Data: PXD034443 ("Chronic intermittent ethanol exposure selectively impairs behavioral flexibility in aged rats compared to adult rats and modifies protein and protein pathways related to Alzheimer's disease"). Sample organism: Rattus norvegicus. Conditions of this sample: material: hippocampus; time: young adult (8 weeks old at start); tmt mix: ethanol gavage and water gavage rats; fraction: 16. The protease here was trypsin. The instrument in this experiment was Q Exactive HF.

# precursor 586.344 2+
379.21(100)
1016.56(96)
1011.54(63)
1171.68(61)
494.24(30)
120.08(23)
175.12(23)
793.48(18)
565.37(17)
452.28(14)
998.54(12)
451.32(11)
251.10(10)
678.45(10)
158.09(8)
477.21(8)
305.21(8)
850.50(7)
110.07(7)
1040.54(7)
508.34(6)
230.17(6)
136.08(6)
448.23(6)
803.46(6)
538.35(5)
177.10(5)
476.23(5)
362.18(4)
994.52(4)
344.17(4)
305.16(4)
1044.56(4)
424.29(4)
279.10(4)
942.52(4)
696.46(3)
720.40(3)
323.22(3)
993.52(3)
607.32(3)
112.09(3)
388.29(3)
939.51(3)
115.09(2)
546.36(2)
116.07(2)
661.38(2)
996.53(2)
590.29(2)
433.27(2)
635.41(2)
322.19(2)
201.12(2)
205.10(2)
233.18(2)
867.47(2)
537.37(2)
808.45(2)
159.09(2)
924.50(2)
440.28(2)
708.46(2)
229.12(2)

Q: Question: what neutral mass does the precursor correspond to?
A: 1170.673 Da, from (m/z − 1.00728) × 2.

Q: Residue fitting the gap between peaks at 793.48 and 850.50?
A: Observed difference: 57.02. Matching residue: glycine (G). Residue mass: 57.02.

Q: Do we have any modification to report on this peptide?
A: Yes, the peptide is modified: a TMTpro tag on the N-terminus and deamidation on N4.

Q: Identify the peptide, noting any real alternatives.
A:
- (tmtpro)-FLLN(deam)GFR (prob. 0.99)

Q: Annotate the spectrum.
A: immonium R-NH3 112.09 | immonium F 120.08 | y1-NH3 158.09 | y1 175.12 | GF-CO internal 177.10 | LN(deam)-CO internal 201.12 | GF internal 205.10 | LN(deam) internal 229.12 | y2-NH3 305.16 | intact tag 305.21 | y2 322.19 | y3-NH3 362.18 | y3 379.21 | a1 424.29 | b1 452.28 | y4-H2O 476.23 | y4-NH3 477.21 | y4 494.24 | a2 537.37 | b2 565.37 | y5-NH3 590.29 | y5 607.32 | b3 678.45 | y6 720.40 | b4 793.48 | b5 850.50 | p 1171.68

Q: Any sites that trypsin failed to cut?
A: No.

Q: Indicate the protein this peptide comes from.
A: RAF proto-oncogene serine/threonine-protein kinase (Raf1, P11345), residues 158 to 164.